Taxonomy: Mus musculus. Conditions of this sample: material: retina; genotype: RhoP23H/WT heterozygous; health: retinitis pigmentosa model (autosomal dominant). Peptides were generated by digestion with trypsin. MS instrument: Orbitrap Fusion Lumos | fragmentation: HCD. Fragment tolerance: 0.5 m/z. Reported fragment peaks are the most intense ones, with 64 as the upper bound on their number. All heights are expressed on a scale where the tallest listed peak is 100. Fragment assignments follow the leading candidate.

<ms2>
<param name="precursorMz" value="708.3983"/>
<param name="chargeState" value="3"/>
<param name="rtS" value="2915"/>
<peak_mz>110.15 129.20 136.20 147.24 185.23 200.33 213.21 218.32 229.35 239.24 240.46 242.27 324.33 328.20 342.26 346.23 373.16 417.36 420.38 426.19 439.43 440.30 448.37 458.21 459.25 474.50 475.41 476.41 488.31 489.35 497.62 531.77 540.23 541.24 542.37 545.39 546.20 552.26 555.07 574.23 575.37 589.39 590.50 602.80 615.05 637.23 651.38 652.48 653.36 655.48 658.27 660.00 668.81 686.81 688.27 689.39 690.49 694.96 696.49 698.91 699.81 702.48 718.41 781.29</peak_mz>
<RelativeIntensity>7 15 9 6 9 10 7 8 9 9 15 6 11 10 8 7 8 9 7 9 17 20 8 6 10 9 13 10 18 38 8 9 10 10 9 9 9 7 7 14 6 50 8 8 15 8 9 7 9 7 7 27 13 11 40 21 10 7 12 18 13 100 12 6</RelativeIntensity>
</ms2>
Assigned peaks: [(147.24, "y1 +K"), (218.32, "y2 +A"), (346.23, "y3 +Q"), (417.36, "y4 +A"), (488.31, "y5 +A"), (589.39, "y6 +T"), (688.27, "y7 +V"), (420.38, "b3 +QKY"), (448.37, "b7^2+"), (239.24, "b2-18"), (637.23, "b5-17"), (129.20, "b2^2+ or y1-18"), (702.48, "precursor-18^3+"), (110.15, "immonium H"), (136.20, "immonium Y"), (590.50, "y6 13C"), (689.39, "y7 13C")]
Top hit: QKYPHLQVIGGNVVTAAQAK picked at isotope +1 (about even, 55%) or QKYPHLQVIGGN[Deamidated]VVTAAQAK (less likely, 20%) or QKYPHLQ[Deamidated]VIGGNVVTAAQAK (less likely, 5%) or other (less likely, 20%)
Source protein: Inosine-5'-monophosphate dehydrogenase 1 (Impdh1, P50096)
Location: 292-311
Taxon: Mus musculus